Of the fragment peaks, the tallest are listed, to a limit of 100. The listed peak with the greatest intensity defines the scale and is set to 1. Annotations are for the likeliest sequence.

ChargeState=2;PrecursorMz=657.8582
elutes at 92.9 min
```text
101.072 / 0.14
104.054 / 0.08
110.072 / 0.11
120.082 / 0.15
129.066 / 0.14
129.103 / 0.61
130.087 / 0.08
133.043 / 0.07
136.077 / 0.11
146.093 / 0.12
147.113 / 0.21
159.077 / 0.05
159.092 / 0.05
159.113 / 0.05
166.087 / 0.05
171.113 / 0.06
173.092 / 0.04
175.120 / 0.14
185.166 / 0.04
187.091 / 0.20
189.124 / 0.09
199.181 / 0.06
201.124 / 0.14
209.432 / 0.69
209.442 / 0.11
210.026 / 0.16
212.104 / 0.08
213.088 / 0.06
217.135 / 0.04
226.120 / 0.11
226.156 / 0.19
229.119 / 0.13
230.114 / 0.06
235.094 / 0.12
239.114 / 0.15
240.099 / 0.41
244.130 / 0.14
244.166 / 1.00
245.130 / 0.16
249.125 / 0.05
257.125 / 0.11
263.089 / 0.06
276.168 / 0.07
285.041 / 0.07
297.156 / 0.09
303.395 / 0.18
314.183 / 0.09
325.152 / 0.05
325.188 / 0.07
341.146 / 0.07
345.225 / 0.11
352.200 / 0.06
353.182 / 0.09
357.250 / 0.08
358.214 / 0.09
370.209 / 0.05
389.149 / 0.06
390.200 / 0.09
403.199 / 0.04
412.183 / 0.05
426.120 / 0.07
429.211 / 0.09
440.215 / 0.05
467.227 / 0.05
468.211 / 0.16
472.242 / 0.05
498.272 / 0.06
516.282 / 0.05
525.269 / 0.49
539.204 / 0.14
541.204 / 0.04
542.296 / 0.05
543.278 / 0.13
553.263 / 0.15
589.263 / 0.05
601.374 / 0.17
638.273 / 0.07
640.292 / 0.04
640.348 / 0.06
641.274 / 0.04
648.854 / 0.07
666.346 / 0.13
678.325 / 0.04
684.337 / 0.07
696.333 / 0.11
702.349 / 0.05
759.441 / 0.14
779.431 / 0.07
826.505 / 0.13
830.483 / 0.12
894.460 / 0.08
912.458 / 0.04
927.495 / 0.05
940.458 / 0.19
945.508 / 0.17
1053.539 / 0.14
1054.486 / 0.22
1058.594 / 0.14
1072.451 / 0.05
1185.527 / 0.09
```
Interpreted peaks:
  101.072 a1
  120.082 immonium F
  129.103 y1-H2O
  130.087 y1-NH3
  147.113 y1
  212.104 AGT-H2O internal
  226.156 y2-H2O
  230.114 AGT internal
  239.114 b2-H2O
  240.099 b2-NH3
  244.166 y2
  257.125 b2
  352.200 b3-H2O
  353.182 b3-NH3
  357.250 y3
  358.214 PFI internal
  370.209 b3
  403.199 GTPF internal
  467.227 b4-H2O
  468.211 b4-NH3
  601.374 y5
  648.854 p-H2O(2+)
  696.333 b7-H2O
  759.441 y7
  830.483 y8
  927.495 y9-H2O
  940.458 b9-H2O
  945.508 y9
  1053.539 b10-H2O
  1058.594 y10
Possible identities:
* QQLDAGTPFIPK: 99%
Mods: none
Theoretical neutral mass: 1313.6980 Da
Precursor error: +3.0 ppm
Matched intensity: 42%
Cleavages seen: 8 of 11
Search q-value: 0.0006
Protein: Carboxylic ester hydrolase (alpha-Est7, Q9VIB5)
Species: Drosophila melanogaster
Measured neutral mass: 1313.702 Da
Specificity: one end was not made by the enzyme

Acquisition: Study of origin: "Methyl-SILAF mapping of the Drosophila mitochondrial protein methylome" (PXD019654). Sample organism: Drosophila melanogaster. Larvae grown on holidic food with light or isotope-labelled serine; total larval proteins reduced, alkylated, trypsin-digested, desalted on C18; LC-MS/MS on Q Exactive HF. Digestion of the proteins employed trypsin. Precursors were fragmented using HCD.